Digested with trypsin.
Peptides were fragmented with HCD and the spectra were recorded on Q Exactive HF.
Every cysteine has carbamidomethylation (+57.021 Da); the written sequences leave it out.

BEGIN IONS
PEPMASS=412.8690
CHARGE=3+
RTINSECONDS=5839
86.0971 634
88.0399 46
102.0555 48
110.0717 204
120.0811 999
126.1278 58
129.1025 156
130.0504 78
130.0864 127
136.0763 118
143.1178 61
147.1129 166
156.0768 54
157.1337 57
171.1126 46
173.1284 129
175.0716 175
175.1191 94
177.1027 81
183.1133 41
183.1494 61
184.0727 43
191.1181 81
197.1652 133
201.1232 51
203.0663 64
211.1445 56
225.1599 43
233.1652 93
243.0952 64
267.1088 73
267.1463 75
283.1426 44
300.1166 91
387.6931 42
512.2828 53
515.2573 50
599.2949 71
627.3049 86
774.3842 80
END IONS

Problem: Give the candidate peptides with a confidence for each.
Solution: DSLFFN[+0.9840]VHEK (0.98)

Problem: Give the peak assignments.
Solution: 86.10 imm(L/I), 88.04 a1, 102.06 imm(E), 110.07 imm(H), 120.08 imm(F), 129.10 y1-H2O, 130.09 y1-NH3, 147.11 y1, 173.13 internal SL-CO, 175.07 a2, 183.11 internal SL-H2O, 201.12 internal SL, 203.07 b2, 267.11 internal HE, 387.69 y6++, 512.28 y4, 627.30 y5, 774.38 y6

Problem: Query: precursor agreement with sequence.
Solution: The theoretical value, m/z 412.8680, yields a relative error of +2.4 ppm.

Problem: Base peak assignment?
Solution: The signal at m/z 120.0811 corresponds to imm(F), namely the immonium ion of phenylalanine.

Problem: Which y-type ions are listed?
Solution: y1, y4, y5 and y6.